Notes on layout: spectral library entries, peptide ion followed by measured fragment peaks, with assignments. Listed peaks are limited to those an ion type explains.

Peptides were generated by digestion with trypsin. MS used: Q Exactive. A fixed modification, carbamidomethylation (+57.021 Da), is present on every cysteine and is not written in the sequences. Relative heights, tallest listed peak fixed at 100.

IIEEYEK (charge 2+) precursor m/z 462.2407
136.076 | 100 (imm Y)
199.181 | 79 (a2)
129.103 | 73 (y1-H2O)
147.113 | 47 (y1)
697.303 | 40 (y5)
439.220 | 38 (y3)
130.086 | 33 (y1-NH3)
258.144 | 31 (y2-H2O)
276.155 | 29 (y2)
102.055 | 22 (imm E)
810.385 | 22 (y6)
372.177 | 16 (int. IEE)
422.155 | 14 (int. EEY)
679.293 | 14 (y5-H2O)
568.262 | 10 (y4)
Conf.: secure

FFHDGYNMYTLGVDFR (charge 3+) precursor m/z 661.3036
322.188 | 100 (y2)
136.076 | 69 (imm Y)
593.304 | 37 (y5)
807.434 | 24 (y7)
120.081 | 21 (imm F)
110.072 | 19 (imm H)
175.119 | 16 (y1)
104.052 | 13 (imm M)
253.094 | 12 (int. HD)
706.383 | 10 (y6)
305.161 | 8 (y2-NH3)
881.359 | 7 (b7)
604.249 | 7 (b5)
432.196 | 4 (b3)
158.091 | 4 (y1-NH3)
400.160 | 3 (int. FHD)
Conf.: secure

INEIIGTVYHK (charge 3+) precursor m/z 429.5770
110.072 | 100 (imm H)
244.094 | 83 (int. NE)
284.173 | 73 (y2)
357.177 | 70 (b3)
136.076 | 55 (imm Y)
704.373 | 55 (y6)
301.130 | 52 (int. YH)
216.099 | 48 (int. NE-CO)
447.236 | 40 (y3)
266.162 | 39 (y2-H2O)
228.135 | 39 (b2)
129.103 | 34 (y1-H2O)
226.083 | 32 (int. NE-H2O)
817.460 | 32 (y7)
102.056 | 25 (imm E)
147.113 | 22 (y1)
686.367 | 16 (y6-H2O)
546.303 | 16 (y4)
340.151 | 15 (b3-NH3)
130.087 | 15 (y1-NH3)
211.109 | 13 (b2-NH3)
273.136 | 12 (int. YH-CO)
Conf.: secure

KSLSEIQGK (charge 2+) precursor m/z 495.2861
129.103 | 100 (y1-H2O)
204.134 | 22 (y2)
315.167 | 20 (y3-NH3)
861.467 | 17 (y8)
147.113 | 16 (y1)
661.345 | 15 (y6)
332.191 | 12 (y3)
130.086 | 11 (y1-NH3)
774.434 | 7 (y7)
314.181 | 6 (y3-H2O)
101.071 | 4 (imm Q)
101.108 | 4 (a1)
Conf.: secure

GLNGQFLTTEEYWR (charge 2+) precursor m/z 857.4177
984.442 | 100 (y7)
1097.532 | 82 (y8)
143.118 | 53 (a2)
1244.600 | 47 (y9)
136.076 | 36 (imm Y)
883.399 | 35 (y6)
175.119 | 29 (y1)
171.113 | 29 (b2)
120.081 | 27 (imm F)
215.140 | 20 (int. LT)
524.260 | 20 (y3)
300.131 | 19 (int. NGQ)
653.302 | 19 (y4)
172.072 | 17 (int. NG)
228.134 | 15 (int. LN)
285.155 | 13 (b3)
342.177 | 11 (b4)
186.088 | 10 (int. GQ)
101.071 | 10 (imm Q)
782.354 | 9 (y5)
Conf.: secure